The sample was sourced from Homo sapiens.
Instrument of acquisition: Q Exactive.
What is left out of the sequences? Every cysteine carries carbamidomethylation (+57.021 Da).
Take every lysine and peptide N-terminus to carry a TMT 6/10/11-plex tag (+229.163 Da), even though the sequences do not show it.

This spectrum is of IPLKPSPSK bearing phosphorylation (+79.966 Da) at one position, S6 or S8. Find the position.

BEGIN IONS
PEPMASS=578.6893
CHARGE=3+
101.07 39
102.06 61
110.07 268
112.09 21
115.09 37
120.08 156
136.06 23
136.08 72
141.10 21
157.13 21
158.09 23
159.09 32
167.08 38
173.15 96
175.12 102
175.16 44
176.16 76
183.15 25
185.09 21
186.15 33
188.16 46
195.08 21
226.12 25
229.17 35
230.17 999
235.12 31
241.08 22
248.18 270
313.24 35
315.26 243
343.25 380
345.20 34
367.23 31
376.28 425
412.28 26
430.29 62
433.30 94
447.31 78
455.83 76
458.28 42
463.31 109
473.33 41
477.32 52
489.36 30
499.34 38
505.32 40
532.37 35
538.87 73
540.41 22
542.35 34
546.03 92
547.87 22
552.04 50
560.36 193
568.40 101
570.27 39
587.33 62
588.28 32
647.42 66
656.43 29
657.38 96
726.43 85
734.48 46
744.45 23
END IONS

What is seen for y2 at 463.31 and y3 at 560.36 fits S6 and does not fit S8. The modification lies on S6, hence IPLKPS(ph)PSK.

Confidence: 0.99
Ions assigned:
230.17: intact tag
315.26: a1
343.25: b1
376.28: y1
447.31: b4-NH3++
455.83: b4++
463.31: y2
538.87: b6-H3PO4++
542.35: y3-H2O
546.03: prec-H3PO4+++
560.36: y3
568.40: internal-PLK
647.42: y8-H3PO4++
726.43: y5-H3PO4